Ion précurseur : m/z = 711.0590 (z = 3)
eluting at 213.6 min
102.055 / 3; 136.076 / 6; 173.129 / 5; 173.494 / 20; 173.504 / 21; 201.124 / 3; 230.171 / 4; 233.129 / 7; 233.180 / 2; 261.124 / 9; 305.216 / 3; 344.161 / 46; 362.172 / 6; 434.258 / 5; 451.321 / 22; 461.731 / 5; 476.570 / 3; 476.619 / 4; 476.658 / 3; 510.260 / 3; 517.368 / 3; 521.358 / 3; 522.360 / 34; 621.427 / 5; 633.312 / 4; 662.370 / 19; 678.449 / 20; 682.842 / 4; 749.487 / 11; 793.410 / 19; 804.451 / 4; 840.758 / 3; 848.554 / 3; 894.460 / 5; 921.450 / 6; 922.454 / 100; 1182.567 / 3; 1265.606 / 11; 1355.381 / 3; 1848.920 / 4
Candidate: (+304.21)-ELDMEPYTVAGVAK(+304.21), 99%
Modified residues: a TMTpro tag on the N-terminus and a TMTpro tag on K14 | Elemental formula: C83[13C]14H157N17[15N]4O29S | Error: +1.1 ppm | From protein: Ubiquitin carboxyl-terminal hydrolase 9X (Usp9x, P70398) | Measured neutral mass: 2130.155 Da
Matched peaks:
102.055 / 3 imm. E; 136.076 / 6 imm. Y; 173.129 / 5 TV-CO internal; 173.494 / 20 unassigned; 173.504 / 21 unassigned; 201.124 / 3 TV internal; 230.171 / 4 unassigned; 233.129 / 7 PY-CO internal; 233.180 / 2 unassigned; 261.124 / 9 PY internal; 305.216 / 3 tag ion; 344.161 / 46 PYT-H2O internal; 362.172 / 6 PYT internal; 434.258 / 5 b1; 451.321 / 22 y1; 461.731 / 5 unassigned; 476.570 / 3 unassigned; 476.619 / 4 unassigned; 476.658 / 3 unassigned; 510.260 / 3 unassigned; 517.368 / 3 unassigned; 521.358 / 3 unassigned; 522.360 / 34 y2; 621.427 / 5 y3; 633.312 / 4 unassigned; 662.370 / 19 b3; 678.449 / 20 y4; 682.842 / 4 unassigned; 749.487 / 11 y5; 793.410 / 19 b4; 804.451 / 4 unassigned; 840.758 / 3 unassigned; 848.554 / 3 y6; 894.460 / 5 a5; 921.450 / 6 unassigned; 922.454 / 100 b5; 1182.567 / 3 b7; 1265.606 / 11 b8-H2O; 1355.381 / 3 unassigned; 1848.920 / 4 unassigned

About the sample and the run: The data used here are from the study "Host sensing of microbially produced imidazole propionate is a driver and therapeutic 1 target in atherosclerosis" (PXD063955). The sample was obtained from Mus musculus. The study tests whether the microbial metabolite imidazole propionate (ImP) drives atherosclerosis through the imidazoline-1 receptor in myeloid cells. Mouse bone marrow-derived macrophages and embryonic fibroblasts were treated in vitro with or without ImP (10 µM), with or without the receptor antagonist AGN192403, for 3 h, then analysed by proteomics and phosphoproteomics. Peptides were generated by digestion with trypsin. Instrument used: Orbitrap Fusion. Fragmentation used: HCD.